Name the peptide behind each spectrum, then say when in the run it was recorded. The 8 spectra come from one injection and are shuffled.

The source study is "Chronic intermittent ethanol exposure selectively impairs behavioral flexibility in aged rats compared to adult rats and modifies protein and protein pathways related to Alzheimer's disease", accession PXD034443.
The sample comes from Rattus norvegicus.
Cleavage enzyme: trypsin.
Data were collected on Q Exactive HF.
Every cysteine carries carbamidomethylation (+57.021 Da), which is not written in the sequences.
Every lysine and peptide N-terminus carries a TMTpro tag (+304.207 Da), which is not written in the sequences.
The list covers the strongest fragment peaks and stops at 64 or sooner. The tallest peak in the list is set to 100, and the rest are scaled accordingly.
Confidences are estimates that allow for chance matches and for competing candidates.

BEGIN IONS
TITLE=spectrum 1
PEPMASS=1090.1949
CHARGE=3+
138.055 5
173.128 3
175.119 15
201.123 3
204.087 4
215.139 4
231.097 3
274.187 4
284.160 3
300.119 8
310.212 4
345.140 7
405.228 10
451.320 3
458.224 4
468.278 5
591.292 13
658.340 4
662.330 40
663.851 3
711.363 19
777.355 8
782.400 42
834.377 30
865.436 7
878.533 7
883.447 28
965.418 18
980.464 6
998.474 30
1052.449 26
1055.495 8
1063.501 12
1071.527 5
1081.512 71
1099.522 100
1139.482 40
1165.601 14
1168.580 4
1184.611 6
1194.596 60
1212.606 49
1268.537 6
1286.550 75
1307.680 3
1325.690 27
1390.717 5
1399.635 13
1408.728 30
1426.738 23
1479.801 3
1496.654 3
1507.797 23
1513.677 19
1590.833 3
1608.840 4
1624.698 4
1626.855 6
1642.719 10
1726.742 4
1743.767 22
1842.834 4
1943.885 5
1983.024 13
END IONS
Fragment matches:
ion	m/z
y1 +R	175.119
y2 +V	274.187
y3 +M	405.228
y5 +GE	591.292
y6 +A	662.330
y7 +D	777.355
y8 +G	834.377
y9 +M	965.418
y10 +S	1052.449
y11 +S	1139.482
y12 +F	1286.550
y13 +I	1399.635
y14 +N	1513.677
y15 +E	1642.719
y16 +T	1743.767
y17 +V	1842.834
y18 +T	1943.885
b1 +Y	468.278
b3 +DQ	711.363
b4 +A	782.400
b5 +T	883.447
b6 +D	998.474
b7 +T	1099.522
b8 +I	1212.606
b9 +L	1325.690
b10 +T	1426.738
b12 +VT	1626.855
b15 +ENI	1983.024
y12-H2O	1268.537
y14-NH3	1496.654
y15-H2O	1624.698
y16-NH3	1726.742
b5-H2O	865.436
b6-H2O	980.464
b7-H2O	1081.512
b8-H2O	1194.596
b9-H2O	1307.680
b10-H2O	1408.728
b11-H2O	1507.797
b12-H2O	1608.840
a7	1071.527
a8	1184.611
internal-TV-CO	173.128
internal-TV	201.123
internal-TI	215.139
internal-TE	231.097
internal-TEN	345.140
internal-TENI	458.224
Best match: YDQATDTILTVTENIFSSMGDAGEMVR
Certainty: 99%
Recorded at 106.8 min

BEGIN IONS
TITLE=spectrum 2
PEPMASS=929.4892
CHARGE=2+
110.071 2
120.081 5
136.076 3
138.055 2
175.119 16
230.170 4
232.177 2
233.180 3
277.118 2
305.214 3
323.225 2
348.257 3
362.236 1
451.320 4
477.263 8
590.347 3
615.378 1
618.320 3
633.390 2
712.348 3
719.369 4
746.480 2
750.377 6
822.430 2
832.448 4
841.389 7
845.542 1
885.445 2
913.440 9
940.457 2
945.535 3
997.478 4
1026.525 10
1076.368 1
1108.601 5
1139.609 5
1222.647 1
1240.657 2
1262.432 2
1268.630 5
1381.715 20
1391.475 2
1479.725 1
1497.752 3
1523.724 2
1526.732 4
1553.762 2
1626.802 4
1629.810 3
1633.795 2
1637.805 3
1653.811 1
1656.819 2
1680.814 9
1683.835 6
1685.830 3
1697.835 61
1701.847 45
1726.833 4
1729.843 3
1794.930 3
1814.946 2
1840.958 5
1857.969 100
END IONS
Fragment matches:
ion	m/z
y1 +R	175.119
y5	618.320
y6 +T	719.369
y7 +L	832.448
y8 +L	945.535
y9 +Y	1108.601
y10 +C	1268.630
y11 +L	1381.715
b1 +G	362.236
b2 +D	477.263
b3 +L	590.347
b4 +C	750.377
b5 +Y	913.440
b6 +L	1026.525
b7 +L	1139.609
b8 +T	1240.657
y12-NH3	1479.725
b8-H2O	1222.647
a5	885.445
parent	1857.969
Y immonium	136.076
intact tag	305.214
Best match: GDLCYLLTSQIDR
Certainty: 99%
Recorded at 84.7 min

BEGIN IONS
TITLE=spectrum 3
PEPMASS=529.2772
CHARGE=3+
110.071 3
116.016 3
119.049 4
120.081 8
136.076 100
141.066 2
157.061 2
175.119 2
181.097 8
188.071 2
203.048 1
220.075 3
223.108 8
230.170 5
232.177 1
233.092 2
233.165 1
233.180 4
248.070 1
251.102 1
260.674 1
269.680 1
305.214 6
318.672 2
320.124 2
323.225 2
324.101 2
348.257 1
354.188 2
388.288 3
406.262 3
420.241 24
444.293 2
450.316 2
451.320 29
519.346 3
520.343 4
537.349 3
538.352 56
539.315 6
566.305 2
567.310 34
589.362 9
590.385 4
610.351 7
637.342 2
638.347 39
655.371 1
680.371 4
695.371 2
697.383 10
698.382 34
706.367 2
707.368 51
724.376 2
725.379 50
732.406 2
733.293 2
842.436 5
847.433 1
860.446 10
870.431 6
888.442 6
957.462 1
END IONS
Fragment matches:
ion	m/z
y1 +K	451.320
y2 +S	538.352
y2^2	269.680
y3 +C	698.382
b1 +D	420.241
b2 +F	567.310
b3 +A	638.347
b4 +S	725.379
b5 +Y	888.442
y2-H2O	520.343
y2-H2O^2	260.674
y3-H2O	680.371
b4-H2O	707.368
b5-H2O	870.431
a2	539.315
a3	610.351
a4	697.383
a5	860.446
internal-CS-CO	220.075
internal-SY-CO	223.108
internal-SY-H2O	233.092
internal-CS	248.070
internal-SY	251.102
internal-YC	324.101
F immonium	120.081
Y immonium	136.076
intact tag	305.214
Best match: DFASYCSK
Certainty: 99%
Recorded at 49.6 min

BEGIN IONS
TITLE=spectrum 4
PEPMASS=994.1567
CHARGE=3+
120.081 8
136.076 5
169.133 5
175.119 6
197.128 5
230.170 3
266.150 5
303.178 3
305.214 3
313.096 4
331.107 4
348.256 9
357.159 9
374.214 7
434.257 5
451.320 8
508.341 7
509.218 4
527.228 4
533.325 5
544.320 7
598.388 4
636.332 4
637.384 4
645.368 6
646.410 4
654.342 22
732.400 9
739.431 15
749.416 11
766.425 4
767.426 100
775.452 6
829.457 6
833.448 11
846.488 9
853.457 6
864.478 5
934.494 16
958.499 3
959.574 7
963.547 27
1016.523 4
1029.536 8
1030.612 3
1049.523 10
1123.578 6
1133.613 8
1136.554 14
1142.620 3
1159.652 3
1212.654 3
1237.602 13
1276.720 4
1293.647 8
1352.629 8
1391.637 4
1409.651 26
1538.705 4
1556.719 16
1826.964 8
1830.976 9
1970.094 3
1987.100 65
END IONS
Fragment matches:
ion	m/z
y1 +R	175.119
y2 +Q	303.178
y3 +A	374.214
y5 +GL	544.320
y6 +T	645.368
y7 +S	732.400
y8 +T	833.448
y9 +T	934.494
y10 +D	1049.523
y11 +S	1136.554
y12 +T	1237.602
y13 +D	1352.629
y14 +G	1409.651
y15 +F	1556.719
b3 +FDS	654.342
b4 +I	767.426
b5 +P	864.478
b6 +V	963.547
b7 +C	1123.578
y14-H2O	1391.637
y15-H2O	1538.705
b3-H2O	636.332
b4-H2O	749.416
b9-H2O	1293.647
a4	739.431
internal-PV-CO	169.133
internal-PV	197.128
internal-PVC	357.159
F immonium	120.081
intact tag	305.214
Best match: FDSIPVCTSLFGDTSDTTSTGLAQR
Certainty: 99%
Recorded at 92.6 min

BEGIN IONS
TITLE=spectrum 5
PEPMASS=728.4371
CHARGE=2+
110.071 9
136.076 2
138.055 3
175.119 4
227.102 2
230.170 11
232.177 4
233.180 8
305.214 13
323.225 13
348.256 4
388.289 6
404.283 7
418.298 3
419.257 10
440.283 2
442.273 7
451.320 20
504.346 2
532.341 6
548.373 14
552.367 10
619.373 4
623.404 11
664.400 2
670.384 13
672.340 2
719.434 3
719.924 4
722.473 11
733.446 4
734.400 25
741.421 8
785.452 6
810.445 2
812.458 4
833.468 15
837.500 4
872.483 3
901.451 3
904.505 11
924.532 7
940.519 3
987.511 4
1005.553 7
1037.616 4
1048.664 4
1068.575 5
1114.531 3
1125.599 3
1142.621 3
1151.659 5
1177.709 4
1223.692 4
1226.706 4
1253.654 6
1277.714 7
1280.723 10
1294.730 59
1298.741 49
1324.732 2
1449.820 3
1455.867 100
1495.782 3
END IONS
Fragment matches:
ion	m/z
y1 +K	451.320
y2 +T	552.367
y3 +A	623.404
y4 +V	722.473
y5 +D	837.500
y6 +S	924.532
y7 +L	1037.616
b1 +N	419.257
b2 +L	532.341
b3 +S	619.373
b4 +D	734.400
b5 +V	833.468
b6 +A	904.505
b7 +T	1005.553
a2	504.346
parent-H2O^2	719.434
parent-NH3^2	719.924
parent	1455.867
intact tag	305.214
Best match: NLSDVATK
Certainty: 99%
Recorded at 48.0 min

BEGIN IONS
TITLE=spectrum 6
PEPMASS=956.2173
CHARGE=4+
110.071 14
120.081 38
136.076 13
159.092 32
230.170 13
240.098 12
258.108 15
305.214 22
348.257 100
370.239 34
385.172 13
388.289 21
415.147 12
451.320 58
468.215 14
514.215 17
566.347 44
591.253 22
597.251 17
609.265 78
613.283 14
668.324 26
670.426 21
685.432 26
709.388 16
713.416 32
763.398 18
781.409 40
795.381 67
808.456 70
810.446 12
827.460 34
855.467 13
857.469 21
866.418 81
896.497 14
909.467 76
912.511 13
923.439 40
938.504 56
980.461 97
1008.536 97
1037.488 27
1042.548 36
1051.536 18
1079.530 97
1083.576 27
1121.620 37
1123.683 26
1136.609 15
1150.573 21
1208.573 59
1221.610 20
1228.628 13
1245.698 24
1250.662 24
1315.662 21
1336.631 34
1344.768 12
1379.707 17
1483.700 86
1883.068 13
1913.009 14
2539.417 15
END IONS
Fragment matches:
ion	m/z
y1 +K	451.320
y2 +D	566.347
y3 +F	713.416
y4 +N	827.460
y6 +SQ	1042.548
y7 +W	1228.628
y8 +S	1315.662
b3 +M(ox)ES	668.324
b4 +I	781.409
b5 +Q	909.467
b6 +V	1008.536
b7 +L	1121.620
b8 +E	1250.662
b9 +E	1379.707
b4-H2O	763.398
internal-PTAD	385.172
internal-PTADE	514.215
internal-PTADEV	613.283
F immonium	120.081
W immonium	159.092
intact tag	305.214
Best match: M(ox)ESIQVLEECQNPTADEVLSWSQNFDK
Certainty: 99%
Recorded at 95.1 min

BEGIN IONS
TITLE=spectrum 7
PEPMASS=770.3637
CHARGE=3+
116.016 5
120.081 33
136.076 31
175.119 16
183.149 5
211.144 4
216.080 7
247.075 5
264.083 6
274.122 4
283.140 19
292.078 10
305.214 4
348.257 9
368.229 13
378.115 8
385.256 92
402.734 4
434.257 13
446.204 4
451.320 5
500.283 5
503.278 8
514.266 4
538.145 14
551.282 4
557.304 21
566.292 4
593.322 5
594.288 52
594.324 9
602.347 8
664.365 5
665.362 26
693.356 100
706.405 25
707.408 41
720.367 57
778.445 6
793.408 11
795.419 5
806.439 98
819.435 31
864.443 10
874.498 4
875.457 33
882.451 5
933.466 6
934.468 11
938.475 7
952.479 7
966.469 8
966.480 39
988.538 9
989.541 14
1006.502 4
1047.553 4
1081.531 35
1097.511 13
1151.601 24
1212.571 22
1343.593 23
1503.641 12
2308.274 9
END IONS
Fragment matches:
ion	m/z
y1 +R	175.119
y3 +PI	385.256
y4 +D	500.283
y5 +G	557.304
y6 +Y	720.367
y7 +V	819.435
y9 +DF	1081.531
y10 +M	1212.571
y12 +CM	1503.641
b1 +E	434.257
b2 +C	594.288
b3 +V	693.356
b4 +I	806.439
b5 +C	966.469
b6 +M	1097.511
y3-NH3	368.229
a2	566.292
a3	665.362
a4	778.445
a5	938.475
internal-PI-CO	183.149
internal-PI	211.144
internal-MD	247.075
internal-CM-CO	264.083
internal-IC	274.122
internal-CM	292.078
internal-MMD	378.115
internal-CMMD	538.145
F immonium	120.081
Y immonium	136.076
intact tag	305.214
Best match: ECVICMMDFVYGDPIR
Certainty: 99%
Recorded at 98.4 min

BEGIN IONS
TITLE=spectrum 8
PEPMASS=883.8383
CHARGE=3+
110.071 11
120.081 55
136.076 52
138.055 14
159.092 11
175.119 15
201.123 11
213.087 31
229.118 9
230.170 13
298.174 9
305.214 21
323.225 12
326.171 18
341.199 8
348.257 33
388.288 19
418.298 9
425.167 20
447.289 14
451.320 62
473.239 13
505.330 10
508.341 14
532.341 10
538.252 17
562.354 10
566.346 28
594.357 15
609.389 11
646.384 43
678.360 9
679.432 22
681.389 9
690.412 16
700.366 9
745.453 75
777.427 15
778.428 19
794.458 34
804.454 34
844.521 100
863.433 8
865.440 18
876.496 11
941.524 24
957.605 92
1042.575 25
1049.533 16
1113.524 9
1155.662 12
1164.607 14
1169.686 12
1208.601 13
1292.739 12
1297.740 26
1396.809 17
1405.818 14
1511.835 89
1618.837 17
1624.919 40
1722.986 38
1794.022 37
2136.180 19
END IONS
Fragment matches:
ion	m/z
y1 +K	451.320
y2 +D	566.346
y3 +L	679.432
y4 +D	794.458
y5 +F	941.524
y6 +T	1042.575
y7 +L	1155.662
b2 +NL	532.341
b3 +N	646.384
b4 +V	745.453
b5 +V	844.521
b6 +I	957.605
b8 +PD	1169.686
y4-NH3	777.427
internal-DI-CO	201.123
internal-PD	213.087
internal-DI	229.118
internal-IPD	326.171
internal-PDPD	425.167
internal-PDPDI	538.252
F immonium	120.081
intact tag	305.214
Best match: NLNVVIPDPDILTFDLDK
Certainty: 98%
Recorded at 103.2 min